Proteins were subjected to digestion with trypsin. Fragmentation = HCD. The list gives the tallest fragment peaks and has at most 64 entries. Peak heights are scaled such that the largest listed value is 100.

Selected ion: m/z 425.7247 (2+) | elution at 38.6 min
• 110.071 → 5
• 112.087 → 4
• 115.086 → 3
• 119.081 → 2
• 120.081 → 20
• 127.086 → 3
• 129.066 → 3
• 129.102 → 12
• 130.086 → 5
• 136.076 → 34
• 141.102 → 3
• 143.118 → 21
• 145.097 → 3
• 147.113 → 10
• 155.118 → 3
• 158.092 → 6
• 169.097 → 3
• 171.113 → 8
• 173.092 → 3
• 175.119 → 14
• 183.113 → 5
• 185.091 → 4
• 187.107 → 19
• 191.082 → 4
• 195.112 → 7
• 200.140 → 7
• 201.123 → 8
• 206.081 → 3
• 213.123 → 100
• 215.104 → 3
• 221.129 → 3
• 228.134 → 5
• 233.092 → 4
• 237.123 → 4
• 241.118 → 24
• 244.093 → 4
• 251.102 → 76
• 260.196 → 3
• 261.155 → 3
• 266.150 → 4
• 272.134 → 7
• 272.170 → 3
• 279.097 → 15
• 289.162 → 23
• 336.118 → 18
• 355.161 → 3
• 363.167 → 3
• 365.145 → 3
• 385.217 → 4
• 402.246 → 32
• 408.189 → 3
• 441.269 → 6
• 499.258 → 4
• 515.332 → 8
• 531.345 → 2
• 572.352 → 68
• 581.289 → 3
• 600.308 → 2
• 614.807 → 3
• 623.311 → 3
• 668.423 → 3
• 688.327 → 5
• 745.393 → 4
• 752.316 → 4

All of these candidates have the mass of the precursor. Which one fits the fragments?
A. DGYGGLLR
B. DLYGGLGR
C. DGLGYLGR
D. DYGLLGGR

D. Totals of matched b and y ions: 3 for A, 2 for B, 1 for C and 7 for D.

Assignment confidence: 0.99
Assignments: imm(R-NH3) (112.087), imm(Y) (136.076), internal-GL-CO (143.118), y1-NH3+ (158.092), internal-GL (171.113), y1+ (175.119), internal-LGG (228.134), a2+ (251.102), y3-NH3+ (272.134), b2+ (279.097), y3+ (289.162), b3+ (336.118), y4-NH3+ (385.217), y4+ (402.246), y5+ (515.332), y6+ (572.352)